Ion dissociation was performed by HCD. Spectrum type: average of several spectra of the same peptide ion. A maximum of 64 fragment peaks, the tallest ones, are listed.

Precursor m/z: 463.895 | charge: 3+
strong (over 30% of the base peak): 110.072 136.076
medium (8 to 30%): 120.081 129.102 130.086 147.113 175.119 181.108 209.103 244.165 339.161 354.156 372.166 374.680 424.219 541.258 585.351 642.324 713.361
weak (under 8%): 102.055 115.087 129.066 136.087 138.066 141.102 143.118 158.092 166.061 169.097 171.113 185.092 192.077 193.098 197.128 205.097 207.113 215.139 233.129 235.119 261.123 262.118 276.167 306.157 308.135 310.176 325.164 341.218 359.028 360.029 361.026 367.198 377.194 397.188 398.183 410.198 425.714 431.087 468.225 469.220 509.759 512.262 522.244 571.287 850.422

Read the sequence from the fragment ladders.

The neutral mass of the precursor (m/z 463.895, 3+) is 1388.663 Da.

y series read C-terminus first; origin at water plus a proton (19.018):
y1 147.113: +128.095 = K
y2 310.176: +163.063 = Y
y3 367.198: +57.022 = G
y4 424.219: +57.021 = G
y5 571.287: +147.068 = F
y6 642.324: +71.037 = A
y7 713.361: +71.037 = A
y8 850.422: +137.061 = H
Whole peptide (MH+) minus the last y ion: 539.25 = a gap, left open

b series, read from the N-terminus, beginning at a proton (1.007):
b2 209.103: +208.096 = perhaps A + H (order unknown)
b3 372.166: +163.063 = Y
b4 469.220: +97.054 = P

Given the precursor mass, the b ion at 469.220 and the y ion at 850.422 break bonds that are 71.04 apart: A

Combined: (208.096 Da)YPAHAAFGGYK. These steps give only the mass of each gap.

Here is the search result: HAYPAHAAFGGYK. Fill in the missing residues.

208.096: HA, 208.096 by calculation
Calculated mass 1388.663 Da; observed 1388.663 Da.

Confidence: 0.99
Peak annotations:
| m/z | ion |
|---|---|
| 110.072 | imm(H) |
| 136.076 | imm(Y) |
| 129.102 | y(1)-H2O+ |
| 209.103 | b(2)+ |
| 147.113 | y(1)+ |
| 130.086 | y(1)-NH3+ |
| 339.161 | b(6)++ |
| 372.166 | b(3)+ |
| 713.361 | y(7)+ |
| 374.680 | b(7)++ |
| 181.108 | a(2)+ |
| 354.156 | b(3)-H2O+ |
| 642.324 | y(6)+ |
| 424.219 | y(4)+ |
| 120.081 | imm(F) |
| 571.287 | y(5)+ |
| 410.198 | b(8)++ |
| 425.714 | y(8)++ |
| 310.176 | y(2)+ |
| 367.198 | y(3)+ |
| 509.759 | y(10)++ |
| 850.422 | y(8)+ |
| 377.194 | int. PAHA |
| 306.157 | int. PAH |
| 262.118 | int. FGG |
| 141.102 | int. PA-CO |
| 261.123 | int. YP |
| 169.097 | int. PA |
| 522.244 | b(5)-H2O+ |
| 205.097 | int. FG |
| 469.220 | b(4)+ |
| 233.129 | int. YP-CO |